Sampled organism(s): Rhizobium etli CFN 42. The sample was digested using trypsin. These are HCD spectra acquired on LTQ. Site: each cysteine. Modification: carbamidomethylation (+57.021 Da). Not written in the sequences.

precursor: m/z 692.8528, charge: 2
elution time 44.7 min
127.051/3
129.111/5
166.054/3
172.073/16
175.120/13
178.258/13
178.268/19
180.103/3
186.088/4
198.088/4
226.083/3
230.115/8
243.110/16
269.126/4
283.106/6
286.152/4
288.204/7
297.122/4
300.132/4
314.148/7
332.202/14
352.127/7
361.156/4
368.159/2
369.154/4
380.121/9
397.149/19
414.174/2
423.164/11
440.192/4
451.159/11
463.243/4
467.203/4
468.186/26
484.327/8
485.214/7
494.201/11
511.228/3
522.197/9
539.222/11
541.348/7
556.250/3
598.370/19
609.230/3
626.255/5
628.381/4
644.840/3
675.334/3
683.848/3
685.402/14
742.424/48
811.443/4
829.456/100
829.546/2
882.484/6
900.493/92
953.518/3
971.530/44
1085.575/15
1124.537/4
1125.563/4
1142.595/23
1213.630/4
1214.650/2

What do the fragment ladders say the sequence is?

Precursor neutral mass is 1383.691 Da (m/z 692.8528, charge state 2+).

Stepping through the y ions from the C-terminus, beginning from water plus a proton (19.018):
y1 175.120: +156.102 = R
y2 288.204: +113.084 = L/I
y4 484.327: +196.123 = perhaps P + V (order unknown)
y5 541.348: +57.021 = G
y6 598.370: +57.022 = G
y7 685.402: +87.032 = S
y8 742.424: +57.022 = G
y9 829.456: +87.032 = S
y10 900.493: +71.037 = A
y11 971.530: +71.037 = A
y12 1085.575: +114.045 = N
y13 1142.595: +57.020 = G
y14 1213.630: +71.035 = A
MH+ exceeds the last y ion by 171.07, corresponding to perhaps G + N (order unknown)

In the b series, reading runs from the N-terminus and begins at a proton (1.007):
b2 172.073: +171.066 = perhaps G + N (order unknown)
b3 243.110: +71.037 = A
b4 300.132: +57.022 = G
b5 414.174: +114.042 = N
b6 485.214: +71.040 = A
b7 556.250: +71.036 = A

These singly charged ions give only part of the sequence: <gap 171.066>AGNAASGSGG<gap 196.123>LR. L is written for L/I.

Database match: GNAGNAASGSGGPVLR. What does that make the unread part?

171.066 = GN (calculated 171.064)
196.123 = PV (calculated 196.121)
Total: 1383.685 Da calculated, 1383.691 Da from the precursor.

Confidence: firm, 98%
Annotated peaks: y1 +R (175.120) | y2 +L (288.204) | y4 +PV (484.327) | y5 +G (541.348) | y6 +G (598.370) | y7 +S (685.402) | y8 +G (742.424) | y9 +S (829.456) | y10 +A (900.493) | y11 +A (971.530) | y12 +N (1085.575) | y13 +G (1142.595) | y14 +A (1213.630) | b2 +GN (172.073) | b3 +A (243.110) | b4 +G (300.132) | b5 +N (414.174) | b6 +A (485.214) | b7 +A (556.250) | y9-H2O (811.443) | y10-H2O (882.484) | y11-H2O (953.518) | y13-NH3 (1125.563) | b3-NH3 (226.083) | b4-NH3 (283.106) | b5-NH3 (397.149) | b6-H2O (467.203) | b6-NH3 (468.186) | b7-NH3 (539.222) | b8-NH3 (626.255) | precursor-H2O^2 (683.848) | internal NA (186.088) | internal AAS (230.115) | internal AGNA (314.148)